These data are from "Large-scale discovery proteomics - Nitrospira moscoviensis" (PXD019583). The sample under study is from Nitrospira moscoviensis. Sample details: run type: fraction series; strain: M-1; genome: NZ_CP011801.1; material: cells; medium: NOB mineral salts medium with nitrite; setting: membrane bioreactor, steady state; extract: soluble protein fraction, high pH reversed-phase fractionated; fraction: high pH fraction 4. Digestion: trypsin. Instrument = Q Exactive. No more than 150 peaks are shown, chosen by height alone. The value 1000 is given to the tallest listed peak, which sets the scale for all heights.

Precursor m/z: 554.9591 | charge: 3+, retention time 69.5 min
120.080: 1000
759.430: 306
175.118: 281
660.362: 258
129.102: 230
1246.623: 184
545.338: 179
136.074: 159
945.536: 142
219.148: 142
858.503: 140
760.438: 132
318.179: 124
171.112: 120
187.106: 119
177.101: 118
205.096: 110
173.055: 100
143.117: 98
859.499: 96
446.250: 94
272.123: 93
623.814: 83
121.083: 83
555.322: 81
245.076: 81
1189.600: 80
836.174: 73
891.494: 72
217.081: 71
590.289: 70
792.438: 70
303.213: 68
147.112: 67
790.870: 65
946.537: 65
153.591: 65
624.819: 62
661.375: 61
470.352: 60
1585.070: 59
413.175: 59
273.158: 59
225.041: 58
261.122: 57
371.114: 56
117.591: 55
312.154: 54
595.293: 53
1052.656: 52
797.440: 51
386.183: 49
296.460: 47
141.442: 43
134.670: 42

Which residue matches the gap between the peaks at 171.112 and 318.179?
gap=147.067; residue=phenylalanine (F); residue mass=147.068

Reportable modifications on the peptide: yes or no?
No, there is none to report.

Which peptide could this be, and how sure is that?
LGFVGDESVVDELKR 99%

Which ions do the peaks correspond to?
120.080	imm F
121.083	imm F M+1
143.117	a2
171.112	b2
173.055	int GD
175.118	y1
177.101	int GF-CO
187.106	int SV
205.096	int GF
217.081	int ES
245.076	int DE
272.123	int VGD
303.213	y2
318.179	b3
545.338	y4
623.814	y11(2+)
660.362	y5
759.430	y6
760.438	y6 M+1
858.503	y7
945.536	y8
946.537	y8 M+1
1189.600	y10
1246.623	y11

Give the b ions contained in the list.
b2 and b3.

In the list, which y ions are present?
y1, y2, y4, y5, y6, y7, y8, y10 and y11.

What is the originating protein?
HEAT repeat domain-containing protein (NITMOv2_0190, A0A0K2G6S4), residues 215 to 229.

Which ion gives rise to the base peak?
mz=120.080; ion=imm F; description=the immonium ion of phenylalanine